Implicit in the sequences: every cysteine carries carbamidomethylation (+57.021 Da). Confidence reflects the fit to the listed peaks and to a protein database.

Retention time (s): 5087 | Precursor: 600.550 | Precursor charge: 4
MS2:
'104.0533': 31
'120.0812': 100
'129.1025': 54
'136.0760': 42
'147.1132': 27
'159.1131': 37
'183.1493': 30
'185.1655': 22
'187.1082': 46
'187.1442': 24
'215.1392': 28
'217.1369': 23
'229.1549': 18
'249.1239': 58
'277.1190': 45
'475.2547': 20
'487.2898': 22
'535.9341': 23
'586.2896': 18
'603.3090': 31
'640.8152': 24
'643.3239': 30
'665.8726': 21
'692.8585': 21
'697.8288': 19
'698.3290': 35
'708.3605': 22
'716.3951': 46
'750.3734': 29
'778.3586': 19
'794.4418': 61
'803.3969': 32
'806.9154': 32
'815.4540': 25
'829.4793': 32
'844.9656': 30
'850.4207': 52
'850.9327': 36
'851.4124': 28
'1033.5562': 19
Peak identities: y1 = 147.1132, y4 = 487.2898, y19+++ = 708.3605, b2 = 277.1190, y1-H2O = 129.1025, y3-NH3++ = 187.1082, a2 = 249.1239, imm F = 120.0812, imm Y = 136.0760
Top hit: FEISAIRDLTTGYDDSQPDKK
Certainty: uncertain, 60%
Other contenders: something unlisted - uncertain, 40%
Neutral mass: 2398.171 Da

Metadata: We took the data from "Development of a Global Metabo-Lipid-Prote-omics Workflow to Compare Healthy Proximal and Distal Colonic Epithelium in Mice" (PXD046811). Sample origin: Mus musculus. Experimental condition: genotype: wild type; health: healthy. Cleaved with trypsin. Recorded with HCD fragmentation (instrument: Q Exactive HF-X).